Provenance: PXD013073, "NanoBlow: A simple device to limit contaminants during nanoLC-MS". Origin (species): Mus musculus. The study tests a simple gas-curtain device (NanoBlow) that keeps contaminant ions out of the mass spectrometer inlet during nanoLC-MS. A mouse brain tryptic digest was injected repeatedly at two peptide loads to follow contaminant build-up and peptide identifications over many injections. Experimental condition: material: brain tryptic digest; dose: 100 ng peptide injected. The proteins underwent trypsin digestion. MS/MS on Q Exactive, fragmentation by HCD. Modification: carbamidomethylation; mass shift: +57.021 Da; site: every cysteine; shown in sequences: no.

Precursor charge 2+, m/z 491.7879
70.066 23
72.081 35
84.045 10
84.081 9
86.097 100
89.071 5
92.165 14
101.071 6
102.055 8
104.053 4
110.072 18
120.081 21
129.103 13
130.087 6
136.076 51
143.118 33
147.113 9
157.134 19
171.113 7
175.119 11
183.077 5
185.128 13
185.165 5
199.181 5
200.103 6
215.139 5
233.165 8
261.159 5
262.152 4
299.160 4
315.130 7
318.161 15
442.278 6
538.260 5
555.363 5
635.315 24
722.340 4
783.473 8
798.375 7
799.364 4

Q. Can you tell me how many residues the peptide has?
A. Residue count: 9.

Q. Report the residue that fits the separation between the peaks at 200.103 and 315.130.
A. The gap equals 115.027 and corresponds to aspartate (D), which has a residue mass of 115.027.

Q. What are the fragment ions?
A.
70.066	imm(P)
72.081	imm(V)
84.045	imm(Q-NH3)
86.097	imm(L/I)
101.071	imm(Q)
175.119	y1
183.077	b2-NH3
200.103	b2
315.130	b3
442.278	y4
555.363	y5
783.473	y7

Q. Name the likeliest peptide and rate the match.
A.
1. AQDLLAVPR	0.99